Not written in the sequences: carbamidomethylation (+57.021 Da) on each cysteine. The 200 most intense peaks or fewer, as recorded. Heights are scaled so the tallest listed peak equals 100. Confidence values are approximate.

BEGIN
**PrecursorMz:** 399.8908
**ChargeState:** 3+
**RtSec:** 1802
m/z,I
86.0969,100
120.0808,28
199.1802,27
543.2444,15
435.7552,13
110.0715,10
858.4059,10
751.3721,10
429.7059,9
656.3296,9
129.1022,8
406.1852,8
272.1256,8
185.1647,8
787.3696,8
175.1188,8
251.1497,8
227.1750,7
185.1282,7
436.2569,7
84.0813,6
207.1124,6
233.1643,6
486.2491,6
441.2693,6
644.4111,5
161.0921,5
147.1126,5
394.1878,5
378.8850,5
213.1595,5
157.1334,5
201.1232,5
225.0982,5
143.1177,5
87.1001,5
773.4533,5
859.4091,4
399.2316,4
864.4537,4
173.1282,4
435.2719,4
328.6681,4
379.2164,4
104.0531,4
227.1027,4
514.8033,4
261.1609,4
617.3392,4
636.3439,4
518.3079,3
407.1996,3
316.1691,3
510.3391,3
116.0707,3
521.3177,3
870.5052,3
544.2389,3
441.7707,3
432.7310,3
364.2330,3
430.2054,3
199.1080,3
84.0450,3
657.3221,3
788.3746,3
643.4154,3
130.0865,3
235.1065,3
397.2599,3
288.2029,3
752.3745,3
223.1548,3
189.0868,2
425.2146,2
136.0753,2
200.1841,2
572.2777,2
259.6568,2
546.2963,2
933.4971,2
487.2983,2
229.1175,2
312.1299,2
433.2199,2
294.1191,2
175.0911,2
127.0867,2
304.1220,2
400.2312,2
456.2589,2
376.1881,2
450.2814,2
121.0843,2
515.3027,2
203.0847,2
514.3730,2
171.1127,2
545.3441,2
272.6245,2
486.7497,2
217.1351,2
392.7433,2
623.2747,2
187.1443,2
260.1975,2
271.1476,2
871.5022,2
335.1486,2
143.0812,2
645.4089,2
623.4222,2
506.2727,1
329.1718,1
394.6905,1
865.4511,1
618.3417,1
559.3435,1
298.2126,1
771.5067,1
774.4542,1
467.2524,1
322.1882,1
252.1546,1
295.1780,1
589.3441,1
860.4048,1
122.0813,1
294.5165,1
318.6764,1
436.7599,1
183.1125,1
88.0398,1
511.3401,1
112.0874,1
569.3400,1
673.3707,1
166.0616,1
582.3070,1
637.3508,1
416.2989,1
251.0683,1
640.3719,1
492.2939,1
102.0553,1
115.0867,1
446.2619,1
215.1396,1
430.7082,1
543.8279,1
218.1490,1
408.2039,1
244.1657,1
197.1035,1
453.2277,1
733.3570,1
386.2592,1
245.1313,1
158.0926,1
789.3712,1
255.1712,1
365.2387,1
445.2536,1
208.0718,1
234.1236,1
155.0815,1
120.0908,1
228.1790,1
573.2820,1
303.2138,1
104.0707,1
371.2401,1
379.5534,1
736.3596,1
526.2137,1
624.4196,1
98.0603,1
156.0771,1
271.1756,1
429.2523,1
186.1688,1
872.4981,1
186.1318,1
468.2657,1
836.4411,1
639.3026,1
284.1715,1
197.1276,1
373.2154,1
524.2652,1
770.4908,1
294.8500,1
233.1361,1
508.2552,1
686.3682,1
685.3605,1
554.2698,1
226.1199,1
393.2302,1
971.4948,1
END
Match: IIIAMLHACR (very strong)
Matched intensity: 46% | Cleavages seen: 8 of 9 | Precursor neutral mass: 1196.651 Da
Fragment annotation:
m/z 86.0969: L/I immonium
m/z 87.1001: L/I immonium 13C
m/z 104.0531: M immonium
m/z 110.0715: H immonium
m/z 112.0874: R-17 immonium
m/z 157.1334: internal-IA-28
m/z 158.0926: y1-17
m/z 175.0911: internal-AM-28
m/z 175.1188: y1
m/z 185.1282: internal-IA
m/z 186.1318: internal-IA 13C
m/z 199.1802: a2
m/z 200.1841: a2 13C
m/z 203.0847: internal-AM
m/z 217.1351: internal-ML-28
m/z 223.1548: internal-LH-28
m/z 227.1750: b2
m/z 228.1790: b2 13C
m/z 245.1313: internal-ML
m/z 251.1497: internal-LH
m/z 252.1546: internal-LH 13C
m/z 272.1256: y4^2
m/z 272.6245: y4^2 13C
m/z 298.2126: internal-IIA
m/z 316.1691: internal-IAM
m/z 322.1882: internal-LHA
m/z 328.6681: y5^2
m/z 329.1718: y5^2 13C
m/z 335.1486: y2
m/z 394.1878: y6^2
m/z 394.6905: y6^2 13C
m/z 406.1852: y3
m/z 429.2523: internal-IIAM
m/z 429.7059: y7^2
m/z 430.2054: y7^2 13C
m/z 430.7082: y7^2 13C2
m/z 453.2277: internal-AMLH
m/z 486.2491: y8^2
m/z 486.7497: y8^2 13C
m/z 526.2137: y4-17
m/z 543.2444: y4
m/z 639.3026: y5-17
m/z 656.3296: y5
m/z 787.3696: y6
m/z 788.3746: y6 13C
m/z 789.3712: y6 13C2
m/z 858.4059: y7
m/z 859.4091: y7 13C
m/z 860.4048: y7 13C2
m/z 971.4948: y8

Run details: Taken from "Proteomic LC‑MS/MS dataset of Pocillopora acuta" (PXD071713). Sample: Pocillopora acuta. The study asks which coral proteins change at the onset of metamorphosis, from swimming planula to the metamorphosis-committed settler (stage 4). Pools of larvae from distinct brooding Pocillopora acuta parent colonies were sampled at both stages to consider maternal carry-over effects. The sample: material: whole larvae (pool of 10); time: stage 4 settler. Digested with trypsin. Which instrument and fragmentation? Q Exactive HF and HCD.